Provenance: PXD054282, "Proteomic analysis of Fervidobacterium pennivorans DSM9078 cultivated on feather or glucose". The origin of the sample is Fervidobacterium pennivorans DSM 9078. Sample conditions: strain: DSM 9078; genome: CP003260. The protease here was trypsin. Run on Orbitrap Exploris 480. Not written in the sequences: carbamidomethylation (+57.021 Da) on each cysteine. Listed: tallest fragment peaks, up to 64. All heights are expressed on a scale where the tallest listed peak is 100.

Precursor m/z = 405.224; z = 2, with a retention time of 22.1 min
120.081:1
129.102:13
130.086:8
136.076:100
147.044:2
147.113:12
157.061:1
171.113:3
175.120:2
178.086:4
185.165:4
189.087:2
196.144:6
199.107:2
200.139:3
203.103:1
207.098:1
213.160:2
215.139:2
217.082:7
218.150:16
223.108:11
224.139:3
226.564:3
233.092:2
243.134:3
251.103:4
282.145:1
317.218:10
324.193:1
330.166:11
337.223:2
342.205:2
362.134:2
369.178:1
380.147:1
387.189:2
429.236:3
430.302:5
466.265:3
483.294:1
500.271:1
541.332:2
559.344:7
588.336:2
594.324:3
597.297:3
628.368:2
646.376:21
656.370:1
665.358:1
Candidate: YSEIVAK
ID confidence: confident
Mods: none
Molecular formula: C37H60N8O12
Cleavages seen: 6 of 6
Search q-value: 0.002
Protein: Methenyl tetrahydrofolate cyclohydrolase (Ferpe_1443, H9UDC1)
Protein positions: 130-136
Neutral mass: 808.433 Da
Fragment matches:
| m/z | ion |
|---|---|
| 129.102 | y1-18 |
| 130.086 | y1-17 |
| 136.076 | imm Y |
| 147.113 | y1 |
| 171.113 | internal VA |
| 185.165 | internal IV-28 |
| 189.087 | internal SE-28 |
| 200.139 | y2-18 |
| 213.160 | internal IV |
| 215.139 | internal EI-28 |
| 217.082 | internal SE |
| 218.150 | y2 |
| 223.108 | a2 |
| 233.092 | b2-18 |
| 243.134 | internal EI |
| 251.103 | b2 |
| 317.218 | y3 |
| 330.166 | internal SEI |
| 362.134 | b3-18 |
| 380.147 | b3 |
| 429.236 | internal SEIV |
| 430.302 | y4 |
| 541.332 | y5-18 |
| 559.344 | y5 |
| 628.368 | y6-18 |
| 646.376 | y6 |